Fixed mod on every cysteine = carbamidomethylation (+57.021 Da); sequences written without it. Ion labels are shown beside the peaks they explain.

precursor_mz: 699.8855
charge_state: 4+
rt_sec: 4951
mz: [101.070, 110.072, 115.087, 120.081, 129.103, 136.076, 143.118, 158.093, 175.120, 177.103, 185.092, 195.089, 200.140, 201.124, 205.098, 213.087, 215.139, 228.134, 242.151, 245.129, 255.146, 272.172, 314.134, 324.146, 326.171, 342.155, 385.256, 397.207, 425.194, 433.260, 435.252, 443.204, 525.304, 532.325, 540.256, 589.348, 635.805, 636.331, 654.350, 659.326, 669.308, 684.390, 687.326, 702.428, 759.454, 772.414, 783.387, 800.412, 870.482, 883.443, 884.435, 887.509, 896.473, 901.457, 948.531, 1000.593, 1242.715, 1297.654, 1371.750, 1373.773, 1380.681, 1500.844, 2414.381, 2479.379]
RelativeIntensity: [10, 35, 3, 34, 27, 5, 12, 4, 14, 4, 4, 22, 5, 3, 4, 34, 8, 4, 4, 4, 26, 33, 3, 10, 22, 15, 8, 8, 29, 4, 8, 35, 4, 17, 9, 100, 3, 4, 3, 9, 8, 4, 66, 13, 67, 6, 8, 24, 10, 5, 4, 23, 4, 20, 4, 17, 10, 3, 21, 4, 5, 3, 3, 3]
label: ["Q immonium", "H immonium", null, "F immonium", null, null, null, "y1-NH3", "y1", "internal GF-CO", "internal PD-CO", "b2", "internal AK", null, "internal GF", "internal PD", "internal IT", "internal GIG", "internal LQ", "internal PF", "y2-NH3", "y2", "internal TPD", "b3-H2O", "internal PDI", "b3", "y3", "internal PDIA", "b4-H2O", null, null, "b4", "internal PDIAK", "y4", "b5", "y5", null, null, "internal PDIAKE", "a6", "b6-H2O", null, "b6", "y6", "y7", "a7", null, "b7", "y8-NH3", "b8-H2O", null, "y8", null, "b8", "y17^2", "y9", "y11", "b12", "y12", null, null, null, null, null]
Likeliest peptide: HGFTPFITPDIAKEEILQGIGFIPR (confidence 99%)
Modifications: none
Molecular formula: C132H202N32O35
Calculated monoisotopic mass: 2795.5010 Da
Bond coverage: 19 of 24
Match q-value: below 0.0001
Source protein: Serine--tRNA ligase (serS, A0A0B7GRK3)
Position in protein: 190-214
Precursor neutral mass: 2795.513 Da

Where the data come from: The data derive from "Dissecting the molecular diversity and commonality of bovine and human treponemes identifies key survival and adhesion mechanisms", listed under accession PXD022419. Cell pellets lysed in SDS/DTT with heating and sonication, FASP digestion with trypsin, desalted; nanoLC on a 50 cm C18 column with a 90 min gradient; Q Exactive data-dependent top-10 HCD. Experimental condition: material: cell pellet. Proteins were proteolysed with trypsin. The mass spectrometer used for acquisition was Q Exactive.